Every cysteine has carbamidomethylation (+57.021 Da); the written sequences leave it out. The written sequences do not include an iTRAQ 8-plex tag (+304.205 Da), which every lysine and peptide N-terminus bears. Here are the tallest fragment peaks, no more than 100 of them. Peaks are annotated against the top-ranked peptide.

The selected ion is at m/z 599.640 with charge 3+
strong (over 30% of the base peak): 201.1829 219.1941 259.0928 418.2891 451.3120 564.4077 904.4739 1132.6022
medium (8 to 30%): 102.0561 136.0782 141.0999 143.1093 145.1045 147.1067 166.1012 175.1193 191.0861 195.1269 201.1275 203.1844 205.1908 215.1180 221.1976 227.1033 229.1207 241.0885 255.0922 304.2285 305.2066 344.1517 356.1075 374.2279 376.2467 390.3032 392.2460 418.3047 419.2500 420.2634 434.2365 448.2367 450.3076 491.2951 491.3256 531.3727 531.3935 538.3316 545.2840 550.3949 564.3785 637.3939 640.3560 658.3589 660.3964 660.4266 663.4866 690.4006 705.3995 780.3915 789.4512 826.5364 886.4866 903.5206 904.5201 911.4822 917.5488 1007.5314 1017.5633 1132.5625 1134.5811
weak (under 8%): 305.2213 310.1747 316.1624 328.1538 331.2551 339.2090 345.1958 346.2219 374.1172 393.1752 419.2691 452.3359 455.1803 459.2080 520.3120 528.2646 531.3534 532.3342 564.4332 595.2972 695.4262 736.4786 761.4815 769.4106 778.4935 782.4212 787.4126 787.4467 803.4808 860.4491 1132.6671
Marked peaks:
ion	m/z
y1	175.1193
y3	448.2367
y4	545.2840
y6	787.4126
y7	886.4866
b1	392.2460
b6	911.4822
y4-NH3	528.2646
y5-H2O	640.3560
y6-H2O	769.4106
E immonium	102.0561
Candidate peptides:
#1 SVFGSEVELPWSR (high)
Matched intensity: 8%

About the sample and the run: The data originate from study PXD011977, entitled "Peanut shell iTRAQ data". The sample comes from Arachis hypogaea. Recorded for this sample: run type: fraction series; material: shell; extract: high-pH reversed-phase peptide fraction; itraq channels: mixed treatment conditions. The proteins had been digested by trypsin. Analysis was carried out on TripleTOF 5600.